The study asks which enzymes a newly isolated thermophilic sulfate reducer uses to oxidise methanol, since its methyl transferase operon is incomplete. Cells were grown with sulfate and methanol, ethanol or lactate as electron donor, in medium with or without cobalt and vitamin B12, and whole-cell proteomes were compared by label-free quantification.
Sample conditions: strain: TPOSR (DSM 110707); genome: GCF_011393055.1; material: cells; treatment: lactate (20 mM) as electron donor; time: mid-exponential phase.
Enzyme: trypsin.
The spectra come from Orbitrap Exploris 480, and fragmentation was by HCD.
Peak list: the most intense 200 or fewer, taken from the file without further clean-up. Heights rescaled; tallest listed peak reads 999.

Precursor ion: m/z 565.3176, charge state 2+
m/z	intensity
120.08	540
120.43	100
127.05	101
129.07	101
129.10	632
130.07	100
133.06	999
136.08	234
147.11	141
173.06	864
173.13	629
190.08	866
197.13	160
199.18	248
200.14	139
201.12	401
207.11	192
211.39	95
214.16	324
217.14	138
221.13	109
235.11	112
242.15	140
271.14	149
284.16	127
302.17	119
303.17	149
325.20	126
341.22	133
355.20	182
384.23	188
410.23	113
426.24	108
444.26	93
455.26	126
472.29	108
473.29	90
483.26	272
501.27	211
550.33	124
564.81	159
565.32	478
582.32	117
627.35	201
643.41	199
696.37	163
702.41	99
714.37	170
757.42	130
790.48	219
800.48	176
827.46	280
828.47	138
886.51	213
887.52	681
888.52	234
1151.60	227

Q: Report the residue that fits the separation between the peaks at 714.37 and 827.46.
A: The peaks are 113.09 apart, matching leucine or isoleucine (L/I) with residue mass 113.08.

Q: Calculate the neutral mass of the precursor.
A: 1128.621 Da [(m/z − 1.00728) × 2].

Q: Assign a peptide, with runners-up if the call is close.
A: SLTAAGVNLLGN (confidence 99%)

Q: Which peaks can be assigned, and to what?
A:
- 133.06: y1
- 190.08: y2
- 303.17: y3
- 757.42: y8
- 201.12: b2
- 302.17: b3
- 501.27: b6
- 714.37: b8
- 827.46: b9
- 173.06: y2-17
- 284.16: b3-18
- 355.20: b4-18
- 426.24: b5-18
- 483.26: b6-18
- 582.32: b7-18
- 696.37: b8-18
- 173.13: a2
- 129.07: int AG
- 271.14: int GVN
- 341.22: int NLL
- 384.23: int GVNL
- 828.47: b9 isotope

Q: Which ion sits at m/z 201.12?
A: The signal at m/z 201.12 is annotated b2: the first 2 residues (SL), charge 1+.

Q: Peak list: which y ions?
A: y1, y2, y3 and y8.

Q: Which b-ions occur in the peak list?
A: b2, b3, b6, b8 and b9.